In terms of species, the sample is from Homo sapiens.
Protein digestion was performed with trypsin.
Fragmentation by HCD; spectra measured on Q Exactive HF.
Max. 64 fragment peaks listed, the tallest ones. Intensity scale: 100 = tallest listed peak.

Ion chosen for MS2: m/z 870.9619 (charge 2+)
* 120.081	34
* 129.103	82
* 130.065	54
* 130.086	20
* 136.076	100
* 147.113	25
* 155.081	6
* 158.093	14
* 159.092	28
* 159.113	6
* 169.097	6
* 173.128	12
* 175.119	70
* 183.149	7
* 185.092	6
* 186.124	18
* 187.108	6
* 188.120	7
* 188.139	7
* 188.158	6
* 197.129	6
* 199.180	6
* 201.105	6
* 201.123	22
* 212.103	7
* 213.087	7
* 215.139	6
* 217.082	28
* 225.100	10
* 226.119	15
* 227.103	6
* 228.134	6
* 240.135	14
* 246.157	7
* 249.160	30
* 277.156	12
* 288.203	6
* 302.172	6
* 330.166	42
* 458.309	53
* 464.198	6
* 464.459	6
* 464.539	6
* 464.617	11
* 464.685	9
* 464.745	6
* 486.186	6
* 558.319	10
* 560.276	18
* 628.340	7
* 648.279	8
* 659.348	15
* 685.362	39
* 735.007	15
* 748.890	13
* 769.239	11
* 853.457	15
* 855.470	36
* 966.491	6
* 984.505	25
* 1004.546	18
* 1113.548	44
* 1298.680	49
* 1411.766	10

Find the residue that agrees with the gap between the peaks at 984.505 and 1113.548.
Gap 129.043: glutamate (E), residue mass 129.043.

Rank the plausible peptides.
TDIIGKEEGIGPENLR
Match probability: 0.99
Lower-ranked matches: none close

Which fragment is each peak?
158.093 [y1-NH3], 175.119 [y1], 217.082 [b2], 228.134 [GIG internal], 288.203 [y2], 302.172 [a3], 330.166 [b3], 628.340 [y5], 685.362 [y6], 855.470 [y8], 966.491 [y9-H2O], 984.505 [y9], 1113.548 [y10], 1298.680 [y12], 1411.766 [y13]

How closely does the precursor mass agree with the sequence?
The calculated value is m/z 870.9600, and the resulting error is +2.2 ppm.

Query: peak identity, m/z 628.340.
m/z 628.340 is labelled y5, which refers to the last 5 residues (PENLR), charge 1+.

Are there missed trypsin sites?
Missed sites: 1, after K6.

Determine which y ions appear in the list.
y1, y2, y5, y6, y8, y9, y10, y12 and y13.